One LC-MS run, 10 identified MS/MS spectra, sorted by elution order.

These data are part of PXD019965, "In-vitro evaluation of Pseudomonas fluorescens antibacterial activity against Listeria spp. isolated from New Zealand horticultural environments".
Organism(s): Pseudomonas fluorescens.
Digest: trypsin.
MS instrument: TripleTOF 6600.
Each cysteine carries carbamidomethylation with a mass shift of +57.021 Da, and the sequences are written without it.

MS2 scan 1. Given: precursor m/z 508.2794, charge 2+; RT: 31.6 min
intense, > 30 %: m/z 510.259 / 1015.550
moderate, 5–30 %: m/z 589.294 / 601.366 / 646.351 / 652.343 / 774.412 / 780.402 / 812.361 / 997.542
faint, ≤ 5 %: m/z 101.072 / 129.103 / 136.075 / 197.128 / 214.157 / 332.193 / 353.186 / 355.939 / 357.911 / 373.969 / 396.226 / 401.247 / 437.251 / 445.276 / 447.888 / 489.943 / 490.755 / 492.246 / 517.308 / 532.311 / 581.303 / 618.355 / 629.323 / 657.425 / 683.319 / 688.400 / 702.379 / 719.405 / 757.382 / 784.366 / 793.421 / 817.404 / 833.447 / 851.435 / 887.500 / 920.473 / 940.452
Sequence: QLQNSLNAK, 90%
Theoretical neutral mass: 1014.5458 Da | Precursor error: -1.5 ppm | Cleavages seen: 6 of 8 | Order not fixed by the main ion series: N7-K9
Ion assignments: 101.072 -> a1, 129.103 -> y1-H2O, 214.157 -> a2, 332.193 -> y3, 353.186 -> b3-NH3, 445.276 -> y4, 532.311 -> y5, 629.323 -> y6-NH3, 646.351 -> y6, 757.382 -> y7-NH3, 774.412 -> y7, 780.402 -> b7-H2O, 851.435 -> b8-H2O, 887.500 -> y8, 1015.550 -> p

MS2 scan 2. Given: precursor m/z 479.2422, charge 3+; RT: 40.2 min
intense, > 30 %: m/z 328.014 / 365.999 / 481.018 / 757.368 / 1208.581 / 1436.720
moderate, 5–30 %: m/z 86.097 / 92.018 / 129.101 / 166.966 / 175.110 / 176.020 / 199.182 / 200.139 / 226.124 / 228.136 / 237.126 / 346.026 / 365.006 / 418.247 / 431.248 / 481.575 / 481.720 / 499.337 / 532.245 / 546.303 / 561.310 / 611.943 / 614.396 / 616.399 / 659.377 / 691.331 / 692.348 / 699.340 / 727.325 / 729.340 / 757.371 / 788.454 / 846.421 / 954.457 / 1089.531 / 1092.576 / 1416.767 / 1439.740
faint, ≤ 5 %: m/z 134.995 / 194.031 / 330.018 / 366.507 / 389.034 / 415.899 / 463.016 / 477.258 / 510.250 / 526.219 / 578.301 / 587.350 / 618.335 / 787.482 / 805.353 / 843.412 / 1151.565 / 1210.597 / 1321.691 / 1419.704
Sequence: NIGPAHFGSDVHGK, 90%
Theoretical neutral mass: 1434.7004 Da | Precursor error: +3.0 ppm | Cleavages seen: 5 of 13 | Order not fixed by the main ion series: P4-H6, G8-K14
Ion assignments: 86.097 -> immonium L/I, 200.139 -> a2, 228.136 -> b2, 699.340 -> y7, 846.421 -> y8, 1151.565 -> y11, 1208.581 -> y12, 1321.691 -> y13

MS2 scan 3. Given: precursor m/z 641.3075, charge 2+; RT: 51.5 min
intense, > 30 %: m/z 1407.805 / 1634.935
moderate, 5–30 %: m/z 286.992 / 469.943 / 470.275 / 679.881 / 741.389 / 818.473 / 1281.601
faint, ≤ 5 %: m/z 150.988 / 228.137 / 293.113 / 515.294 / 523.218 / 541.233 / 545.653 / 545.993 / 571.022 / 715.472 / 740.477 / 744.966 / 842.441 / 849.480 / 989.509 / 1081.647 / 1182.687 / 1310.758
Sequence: EYFTPETAPAR, 90%
Theoretical neutral mass: 1280.6037 Da | Precursor error: -2.5 ppm | Cleavages seen: 4 of 10 | Order not fixed by the main ion series: E1-Y2, P5-E6, T7-R11
Ion assignments: 293.113 -> b2, 515.294 -> y5, 523.218 -> b4-H2O, 541.233 -> b4, 741.389 -> y7, 842.441 -> y8, 989.509 -> y9

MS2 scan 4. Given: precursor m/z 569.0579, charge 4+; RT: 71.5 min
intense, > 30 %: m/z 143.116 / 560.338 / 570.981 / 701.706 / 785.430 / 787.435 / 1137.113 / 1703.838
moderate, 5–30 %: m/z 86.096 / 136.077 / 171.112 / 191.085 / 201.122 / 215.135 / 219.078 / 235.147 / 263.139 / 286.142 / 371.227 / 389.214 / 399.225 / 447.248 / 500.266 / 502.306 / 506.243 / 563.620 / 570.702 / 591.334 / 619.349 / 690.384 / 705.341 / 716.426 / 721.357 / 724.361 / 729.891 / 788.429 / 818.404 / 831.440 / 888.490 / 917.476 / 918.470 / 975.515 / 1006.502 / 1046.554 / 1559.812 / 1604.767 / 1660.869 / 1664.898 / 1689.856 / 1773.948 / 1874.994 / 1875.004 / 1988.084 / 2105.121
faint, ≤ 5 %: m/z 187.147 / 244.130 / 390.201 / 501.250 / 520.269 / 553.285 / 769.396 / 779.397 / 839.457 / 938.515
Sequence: GLDITLTTTAKNDDEGRALLR, 90%
Theoretical neutral mass: 2272.2023 Da | Precursor error: +0.1 ppm | Cleavages seen: 7 of 20 | Order not fixed by the main ion series: G1-L2, T9-R21
Ion assignments: 86.096 -> immonium L/I, 143.116 -> a2, 171.112 -> b2, 286.142 -> b3, 371.227 -> a4, 399.225 -> b4, 500.266 -> b5, 701.706 -> y19³⁺, 721.357 -> b14-H2O²⁺, 729.891 -> y13²⁺, 1137.113 -> p²⁺, 1559.812 -> y14, 1660.869 -> y15, 1773.948 -> y16, 1874.994 -> y17, 1988.084 -> y18

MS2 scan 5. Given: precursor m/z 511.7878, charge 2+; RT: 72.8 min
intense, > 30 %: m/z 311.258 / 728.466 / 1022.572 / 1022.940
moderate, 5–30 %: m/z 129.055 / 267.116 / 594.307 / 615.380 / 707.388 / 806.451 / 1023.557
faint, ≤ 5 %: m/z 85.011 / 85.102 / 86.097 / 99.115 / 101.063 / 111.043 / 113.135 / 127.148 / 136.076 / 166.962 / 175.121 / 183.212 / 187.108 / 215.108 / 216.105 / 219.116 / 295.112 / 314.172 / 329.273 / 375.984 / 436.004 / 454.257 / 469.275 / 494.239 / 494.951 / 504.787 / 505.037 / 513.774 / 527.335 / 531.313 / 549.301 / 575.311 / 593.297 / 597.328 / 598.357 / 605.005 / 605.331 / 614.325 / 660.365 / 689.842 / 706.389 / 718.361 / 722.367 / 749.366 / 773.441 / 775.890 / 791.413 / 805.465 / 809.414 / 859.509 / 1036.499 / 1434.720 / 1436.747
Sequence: YMIQNILK, 90%
Theoretical neutral mass: 1021.5630 Da | Precursor error: -1.9 ppm | Cleavages seen: 3 of 7 | Order not fixed by the main ion series: Q4-K8
Ion assignments: 86.097 -> immonium L/I, 136.076 -> immonium Y, 267.116 -> a2, 295.112 -> b2, 469.275 -> internal-IQNI, 598.357 -> y5-NH3, 615.380 -> y5, 728.466 -> y6, 859.509 -> y7, 1022.572 -> p

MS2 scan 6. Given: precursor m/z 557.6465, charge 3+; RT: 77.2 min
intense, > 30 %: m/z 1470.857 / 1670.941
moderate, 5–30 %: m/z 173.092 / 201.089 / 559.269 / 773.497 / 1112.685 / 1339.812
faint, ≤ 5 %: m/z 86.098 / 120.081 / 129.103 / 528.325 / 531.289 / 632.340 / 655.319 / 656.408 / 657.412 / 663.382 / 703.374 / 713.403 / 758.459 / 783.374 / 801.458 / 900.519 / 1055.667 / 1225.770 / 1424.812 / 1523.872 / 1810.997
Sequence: AEMNIGPGKPLAVFVK, 90%
Theoretical neutral mass: 1669.9225 Da | Precursor error: -2.9 ppm | Cleavages seen: 6 of 15 | Order not fixed by the main ion series: A1-E2, P7-K9, P10-K16
Ion assignments: 86.098 -> immonium L/I, 120.081 -> immonium F, 129.103 -> y1-H2O, 173.092 -> a2, 201.089 -> b2, 773.497 -> y7, 1055.667 -> y10, 1112.685 -> y11, 1225.770 -> y12, 1339.812 -> y13, 1470.857 -> y14, 1670.941 -> p

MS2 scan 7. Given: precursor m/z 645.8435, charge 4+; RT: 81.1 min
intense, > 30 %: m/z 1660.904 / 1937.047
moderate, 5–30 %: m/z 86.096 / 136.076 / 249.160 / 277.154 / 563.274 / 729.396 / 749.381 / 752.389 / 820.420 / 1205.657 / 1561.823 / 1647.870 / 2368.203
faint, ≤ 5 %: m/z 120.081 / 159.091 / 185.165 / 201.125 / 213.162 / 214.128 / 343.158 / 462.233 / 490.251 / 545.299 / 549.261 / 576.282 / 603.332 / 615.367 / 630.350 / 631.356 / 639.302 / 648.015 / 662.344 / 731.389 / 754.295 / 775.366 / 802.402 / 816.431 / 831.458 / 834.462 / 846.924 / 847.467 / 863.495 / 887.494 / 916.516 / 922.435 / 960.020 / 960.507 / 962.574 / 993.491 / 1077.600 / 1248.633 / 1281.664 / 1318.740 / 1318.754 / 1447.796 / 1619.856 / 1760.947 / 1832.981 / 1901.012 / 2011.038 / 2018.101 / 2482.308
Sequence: VILPRPVDDREGNWLASVTTEGR, 90%
Theoretical neutral mass: 2579.3456 Da | Precursor error: -0.3 ppm | Cleavages seen: 9 of 22 | Order not fixed by the main ion series: V1-I2, P4-N13, T20-R23
Ion assignments: 86.096 -> immonium L/I, 159.091 -> immonium W, 185.165 -> a2, 213.162 -> b2, 462.233 -> y4, 563.274 -> y5, 662.344 -> y6, 731.389 -> b13²⁺, 749.381 -> y7, 752.389 -> y20³⁺, 802.402 -> y8-H2O, 820.420 -> y8, 960.020 -> b17²⁺, 1647.870 -> b14, 1760.947 -> b15, 1901.012 -> b17-H2O, 2018.101 -> b18, 2368.203 -> y21

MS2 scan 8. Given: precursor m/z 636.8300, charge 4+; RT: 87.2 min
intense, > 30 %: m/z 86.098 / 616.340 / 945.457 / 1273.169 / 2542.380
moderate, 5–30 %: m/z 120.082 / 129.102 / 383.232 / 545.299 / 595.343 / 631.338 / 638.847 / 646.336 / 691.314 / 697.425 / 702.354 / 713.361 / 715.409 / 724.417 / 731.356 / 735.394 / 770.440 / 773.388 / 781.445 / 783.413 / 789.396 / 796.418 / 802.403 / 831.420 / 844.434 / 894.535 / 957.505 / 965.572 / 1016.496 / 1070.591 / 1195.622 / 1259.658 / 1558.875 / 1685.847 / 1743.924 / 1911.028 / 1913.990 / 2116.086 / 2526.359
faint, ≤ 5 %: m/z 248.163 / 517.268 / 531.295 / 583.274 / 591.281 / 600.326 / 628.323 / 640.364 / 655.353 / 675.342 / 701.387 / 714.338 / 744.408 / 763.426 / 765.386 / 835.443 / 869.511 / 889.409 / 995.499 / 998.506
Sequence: ESLVCVLGNHDLHLLAAGNNIER, 90%
Theoretical neutral mass: 2543.2915 Da | Precursor error: -0.2 ppm | Cleavages seen: 7 of 22 | Order not fixed by the main ion series: E1-V4, C5-H13, G18-N19, N20-R23
Ion assignments: 86.098 -> immonium L/I, 531.295 -> y4, 702.354 -> y6, 773.388 -> y7, 783.413 -> b7-H2O, 844.434 -> y8, 957.505 -> y9, 998.506 -> b19-H2O²⁺, 1070.591 -> y10, 2116.086 -> y19

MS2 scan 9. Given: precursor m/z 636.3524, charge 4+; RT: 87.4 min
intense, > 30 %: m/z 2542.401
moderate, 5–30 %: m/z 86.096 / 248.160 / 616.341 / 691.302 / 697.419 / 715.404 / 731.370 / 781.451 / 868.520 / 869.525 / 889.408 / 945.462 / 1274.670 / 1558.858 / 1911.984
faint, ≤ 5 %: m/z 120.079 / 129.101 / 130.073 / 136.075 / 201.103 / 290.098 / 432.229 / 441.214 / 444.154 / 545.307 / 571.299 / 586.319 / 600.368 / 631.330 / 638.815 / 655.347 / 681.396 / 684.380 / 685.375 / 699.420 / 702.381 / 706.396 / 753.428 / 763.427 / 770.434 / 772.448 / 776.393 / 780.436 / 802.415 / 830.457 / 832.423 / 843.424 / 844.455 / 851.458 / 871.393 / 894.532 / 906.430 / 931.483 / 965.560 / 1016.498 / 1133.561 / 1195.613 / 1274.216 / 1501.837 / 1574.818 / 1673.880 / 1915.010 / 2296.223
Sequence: GIDKATIAVVAELKNLSKPCADTK, 90%
Theoretical neutral mass: 2541.3836 Da | Precursor error: -1.2 ppm | Cleavages seen: 9 of 23 | Order not fixed by the main ion series: G1-T6, I7-A8, A11-L13, N15-L16, S17-K18, P19-D22, T23-K24
Ion assignments: 86.096 -> immonium L/I, 129.101 -> y1-H2O, 248.160 -> y2, 444.154 -> internal-PCAD, 586.319 -> b6, 631.330 -> y11²⁺, 681.396 -> b7-H2O, 691.302 -> y6, 770.434 -> b8, 889.408 -> y8-NH3, 906.430 -> y8, 1133.561 -> y10, 1574.818 -> y14, 1673.880 -> y15

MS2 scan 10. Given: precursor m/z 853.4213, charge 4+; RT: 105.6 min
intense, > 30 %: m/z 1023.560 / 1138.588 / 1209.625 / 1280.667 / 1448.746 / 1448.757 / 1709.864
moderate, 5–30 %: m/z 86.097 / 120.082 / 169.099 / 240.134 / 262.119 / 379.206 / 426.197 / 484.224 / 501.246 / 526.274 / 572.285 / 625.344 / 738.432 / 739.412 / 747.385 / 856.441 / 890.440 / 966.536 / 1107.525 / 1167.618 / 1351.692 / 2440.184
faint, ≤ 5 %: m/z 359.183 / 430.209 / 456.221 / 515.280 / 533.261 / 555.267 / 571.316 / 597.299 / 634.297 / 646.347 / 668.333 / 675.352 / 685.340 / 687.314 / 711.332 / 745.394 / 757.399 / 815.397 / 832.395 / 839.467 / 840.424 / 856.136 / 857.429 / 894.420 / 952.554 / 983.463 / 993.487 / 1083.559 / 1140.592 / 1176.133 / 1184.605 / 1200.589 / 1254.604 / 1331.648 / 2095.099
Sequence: FGVSAAAASAGPAAAAAVVEEQTEFNVM[Oxidation]LTEAGEK, 90%
Theoretical neutral mass: 3409.6348 Da | Precursor error: +6.2 ppm | Cleavages seen: 10 of 34 | Order not fixed by the main ion series: F1-A8, S9-G11, P12-A15, A16-E24, E31-K35
Ion assignments: 86.097 -> immonium L/I, 120.082 -> immonium F, 533.261 -> y5, 634.297 -> y6, 675.352 -> b8, 747.385 -> y7, 815.397 -> b10-H2O, 890.440 -> b11, 894.420 -> y8, 993.487 -> y9, 1107.525 -> y10, 1200.589 -> b15, 1254.604 -> y11